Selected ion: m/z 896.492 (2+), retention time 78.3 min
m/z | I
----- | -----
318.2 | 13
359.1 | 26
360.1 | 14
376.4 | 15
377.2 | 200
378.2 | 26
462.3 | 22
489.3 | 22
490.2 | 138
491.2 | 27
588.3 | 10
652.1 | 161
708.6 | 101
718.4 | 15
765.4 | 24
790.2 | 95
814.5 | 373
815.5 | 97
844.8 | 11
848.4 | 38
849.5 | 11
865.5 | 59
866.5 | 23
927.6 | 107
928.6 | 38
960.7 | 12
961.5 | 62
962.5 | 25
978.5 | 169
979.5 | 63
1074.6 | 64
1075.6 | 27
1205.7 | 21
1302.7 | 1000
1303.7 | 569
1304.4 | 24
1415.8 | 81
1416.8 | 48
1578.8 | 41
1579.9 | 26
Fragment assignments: [(359.1, "b3-H2O"), (377.2, "b3"), (378.2, "b3 isotope"), (462.3, "a4"), (490.2, "b4"), (491.2, "b4 isotope"), (588.3, "y5"), (652.1, "y11^2"), (708.6, "y12^2"), (718.4, "b6"), (790.2, "y13^2"), (814.5, "y7"), (815.5, "y7 isotope"), (848.4, "b7-NH3"), (849.5, "b7-NH3 isotope"), (865.5, "b7"), (866.5, "b7 isotope"), (927.6, "y8"), (928.6, "y8 isotope"), (961.5, "b8-NH3"), (962.5, "b8-NH3 isotope"), (978.5, "b8"), (979.5, "b8 isotope"), (1074.6, "y9"), (1205.7, "y10"), (1302.7, "y11"), (1303.7, "y11 isotope"), (1415.8, "y12"), (1416.8, "y12 isotope"), (1578.8, "y13"), (1579.9, "y13 isotope")]
Leading candidate: NVYLPMFIPESLLQK
Chance of being right: 99%
Monoisotopic mass: 1790.9641 Da | Matched intensity: 96% | Bond coverage: 8 of 14 | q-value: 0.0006 | Source protein: Proline--tRNA ligase (proS, A0A1M5ZYE6) | Organism: Butyrivibrio fibrisolvens

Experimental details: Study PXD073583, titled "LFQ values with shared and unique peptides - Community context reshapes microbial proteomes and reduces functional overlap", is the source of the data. Synthetic consortia of gut-derived bacteria were grown as single cultures, pairwise cultures and four-member communities in YCFA medium with wheat straw fiber or fructose as the carbon source. Proteomes of cell pellets and supernatants were profiled to test how community partners, versus carbon source, shape each species' protein abundance and functional overlap. Experimental condition: medium: YCFA medium. Digestion protease: trypsin. Precursors were fragmented using CID. MS2 resolution: low (0.5 m/z tolerance).